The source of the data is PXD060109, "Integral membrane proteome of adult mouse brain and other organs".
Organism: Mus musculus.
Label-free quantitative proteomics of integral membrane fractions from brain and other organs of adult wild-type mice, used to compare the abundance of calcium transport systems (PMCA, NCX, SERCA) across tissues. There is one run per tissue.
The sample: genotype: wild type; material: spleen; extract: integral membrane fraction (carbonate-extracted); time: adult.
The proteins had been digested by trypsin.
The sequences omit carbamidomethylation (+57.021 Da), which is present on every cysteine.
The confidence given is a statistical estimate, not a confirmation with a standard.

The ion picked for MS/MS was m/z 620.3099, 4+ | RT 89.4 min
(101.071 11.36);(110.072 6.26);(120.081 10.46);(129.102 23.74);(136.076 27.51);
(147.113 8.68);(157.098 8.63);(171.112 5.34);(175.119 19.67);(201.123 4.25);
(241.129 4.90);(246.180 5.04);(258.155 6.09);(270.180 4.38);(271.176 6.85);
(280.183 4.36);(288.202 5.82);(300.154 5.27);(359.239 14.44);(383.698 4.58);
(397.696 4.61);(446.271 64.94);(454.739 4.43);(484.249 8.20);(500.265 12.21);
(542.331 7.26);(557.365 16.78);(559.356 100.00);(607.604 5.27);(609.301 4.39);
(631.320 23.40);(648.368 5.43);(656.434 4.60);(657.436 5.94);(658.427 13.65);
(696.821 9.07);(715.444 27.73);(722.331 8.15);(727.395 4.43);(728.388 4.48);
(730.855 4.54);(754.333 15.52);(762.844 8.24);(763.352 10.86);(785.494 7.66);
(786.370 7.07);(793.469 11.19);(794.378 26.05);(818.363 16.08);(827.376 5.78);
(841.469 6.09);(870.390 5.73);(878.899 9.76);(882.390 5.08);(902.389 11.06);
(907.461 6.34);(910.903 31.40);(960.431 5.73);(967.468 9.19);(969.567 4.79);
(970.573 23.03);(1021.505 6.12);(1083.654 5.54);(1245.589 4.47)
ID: TRPEFYLNSHM(+15.99)DQQGVISAIR (confidence 99%)
PTMs: oxidation on M11; Chemical formula: C107H168N32O34S; Bond coverage: 17 of 20; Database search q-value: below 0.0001; Protein match: Collagen alpha-3(VI) chain (Col6a3, E9PWQ3); Organism: Mus musculus; Neutral mass: 2477.210 Da; Stretches of unproven order: T1-R2, P3-E4, S9-H10
Assigned peaks:
(101.071 11.36) = imm. Q;(110.072 6.26) = imm. H;(120.081 10.46) = imm. F;(129.102 23.74) = ?;(136.076 27.51) = imm. Y;
(147.113 8.68) = ?;(157.098 8.63) = ?;(171.112 5.34) = ?;(175.119 19.67) = y1;(201.123 4.25) = int IS;
(241.129 4.90) = b2-NH3;(246.180 5.04) = ?;(258.155 6.09) = b2;(270.180 4.38) = ?;(271.176 6.85) = y2-NH3;
(280.183 4.36) = y5^2;(288.202 5.82) = y2;(300.154 5.27) = ?;(359.239 14.44) = y3;(383.698 4.58) = ?;
(397.696 4.61) = b6^2;(446.271 64.94) = y4;(454.739 4.43) = ?;(484.249 8.20) = b4;(500.265 12.21) = ?;
(542.331 7.26) = y5-NH3;(557.365 16.78) = ?;(559.356 100.00) = y5;(607.604 5.27) = b15^3;(609.301 4.39) = ?;
(631.320 23.40) = b5;(648.368 5.43) = ?;(656.434 4.60) = ?;(657.436 5.94) = ?;(658.427 13.65) = y6;
(696.821 9.07) = b11^2;(715.444 27.73) = y7;(722.331 8.15) = ?;(727.395 4.43) = ?;(728.388 4.48) = ?;
(730.855 4.54) = ?;(754.333 15.52) = b12^2;(762.844 8.24) = ?;(763.352 10.86) = ?;(785.494 7.66) = ?;
(786.370 7.07) = ?;(793.469 11.19) = ?;(794.378 26.05) = b6;(818.363 16.08) = b13^2;(827.376 5.78) = ?;
(841.469 6.09) = ?;(870.390 5.73) = ?;(878.899 9.76) = ?;(882.390 5.08) = b14^2;(902.389 11.06) = b15-NH3^2;
(907.461 6.34) = b7;(910.903 31.40) = b15^2;(960.431 5.73) = b16^2;(967.468 9.19) = ?;(969.567 4.79) = ?;
(970.573 23.03) = ?;(1021.505 6.12) = b8;(1083.654 5.54) = ?;(1245.589 4.47) = b10
Looks chimeric with: GVLGQQVPTLVK, 2+, precursor 619.88. Ions: 147.113 y1, 157.098 b2, 246.180 y2, 270.180 b3, 557.365 y5, 656.434 y6, 969.567 y9